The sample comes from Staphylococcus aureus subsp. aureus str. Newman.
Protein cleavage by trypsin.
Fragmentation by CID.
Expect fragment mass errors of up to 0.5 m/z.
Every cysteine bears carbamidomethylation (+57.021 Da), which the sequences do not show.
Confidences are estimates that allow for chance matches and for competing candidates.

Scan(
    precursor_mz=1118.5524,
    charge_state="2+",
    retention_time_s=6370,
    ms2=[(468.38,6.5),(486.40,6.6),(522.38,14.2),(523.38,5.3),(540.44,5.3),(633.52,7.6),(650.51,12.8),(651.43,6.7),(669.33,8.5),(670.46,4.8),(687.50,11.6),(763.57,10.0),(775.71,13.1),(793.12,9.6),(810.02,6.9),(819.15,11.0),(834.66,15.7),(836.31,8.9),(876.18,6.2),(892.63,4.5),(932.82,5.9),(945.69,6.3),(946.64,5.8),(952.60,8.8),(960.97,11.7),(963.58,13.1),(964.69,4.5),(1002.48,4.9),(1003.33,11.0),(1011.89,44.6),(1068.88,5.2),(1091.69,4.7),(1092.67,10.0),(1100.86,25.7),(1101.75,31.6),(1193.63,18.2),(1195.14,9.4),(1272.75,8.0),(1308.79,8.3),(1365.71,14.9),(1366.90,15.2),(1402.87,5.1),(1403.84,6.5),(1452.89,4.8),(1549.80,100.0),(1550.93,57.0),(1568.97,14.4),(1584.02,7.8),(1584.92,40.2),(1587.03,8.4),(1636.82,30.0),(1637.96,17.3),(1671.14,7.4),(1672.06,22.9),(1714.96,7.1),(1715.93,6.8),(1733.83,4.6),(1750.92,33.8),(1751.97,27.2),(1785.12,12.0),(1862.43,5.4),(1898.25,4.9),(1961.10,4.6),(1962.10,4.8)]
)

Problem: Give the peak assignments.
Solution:
522.38 → y4
650.51 → y5
763.57 → y6
834.66 → y7
963.58 → y8
1092.67 → y9
1193.63 → y10
1308.79 → y11
1365.71 → y12
1452.89 → y13
1549.80 → y14
775.71 → y14^2+
1636.82 → y15
819.15 → y15^2+
1750.92 → y16
876.18 → y16^2+
932.82 → y17^2+
960.97 → y18^2+
1011.89 → y19^2+
486.40 → b5
687.50 → b7
1402.87 → b14
1714.96 → b17
1961.10 → b19
633.52 → y5-NH3
945.69 → y8-H2O
810.02 → y15-H2O^2+
1733.83 → y16-NH3
468.38 → b5-H2O
669.33 → b7-H2O
523.38 → y4 isotope
651.43 → y5 isotope
964.69 → y8 isotope
1366.90 → y12 isotope
1550.93 → y14 isotope
1637.96 → y15 isotope
1715.93 → b17 isotope
1751.97 → y16 isotope
1962.10 → b19 isotope

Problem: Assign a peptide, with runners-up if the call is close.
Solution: TLTGINSPSGDTEEAIQFVEK (prob. 99%)